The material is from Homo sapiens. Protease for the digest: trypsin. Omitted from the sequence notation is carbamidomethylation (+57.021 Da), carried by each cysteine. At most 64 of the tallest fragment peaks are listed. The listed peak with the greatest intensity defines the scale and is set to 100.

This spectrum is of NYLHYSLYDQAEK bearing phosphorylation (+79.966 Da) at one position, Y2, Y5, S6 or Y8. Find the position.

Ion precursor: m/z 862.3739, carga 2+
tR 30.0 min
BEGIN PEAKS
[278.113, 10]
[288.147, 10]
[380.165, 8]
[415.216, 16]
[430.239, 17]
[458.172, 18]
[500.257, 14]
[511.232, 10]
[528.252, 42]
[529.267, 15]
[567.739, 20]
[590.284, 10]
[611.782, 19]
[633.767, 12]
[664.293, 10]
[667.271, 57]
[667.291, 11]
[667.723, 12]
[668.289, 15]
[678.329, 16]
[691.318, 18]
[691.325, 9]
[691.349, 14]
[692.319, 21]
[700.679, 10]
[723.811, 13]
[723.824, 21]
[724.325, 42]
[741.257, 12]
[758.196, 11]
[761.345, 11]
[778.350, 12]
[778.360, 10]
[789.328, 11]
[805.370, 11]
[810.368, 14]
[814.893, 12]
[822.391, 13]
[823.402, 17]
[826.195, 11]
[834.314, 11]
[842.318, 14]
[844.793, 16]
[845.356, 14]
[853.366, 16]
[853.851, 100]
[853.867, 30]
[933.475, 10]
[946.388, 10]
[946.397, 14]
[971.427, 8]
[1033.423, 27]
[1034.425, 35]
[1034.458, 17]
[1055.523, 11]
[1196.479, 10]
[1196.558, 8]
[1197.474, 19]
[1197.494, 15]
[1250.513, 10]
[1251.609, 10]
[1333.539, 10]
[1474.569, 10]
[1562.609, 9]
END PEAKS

A modification at Y8 accounts for b6 at 778.350 and y7 at 946.388, whereas one at S6 does not. Ion evidence (b5 at 691.318, b6 at 778.350 and y8 at 1033.423) fits Y8, not Y5. The fragment evidence, b4 at 528.252, y10++ at 667.271 and y8 at 1033.423, agrees with Y8 but not with Y2. The modification is on Y8: NYLHYSLY(ph)DQAEK.

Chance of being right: 99%
Peak annotations: 278.113 b2, 500.257 a4, 511.232 b4-NH3, 528.252 b4, 567.739 b8++, 590.284 y5, 667.271 y10++, 691.318 b5, 723.824 y11++, 778.350 b6, 789.328 b12++, 853.366 precursor-H2O++, 853.851 precursor-NH3++, 853.867 precursor-H2O++ isotope, 946.388 y7, 1033.423 y8, 1196.479 y9, 1333.539 y10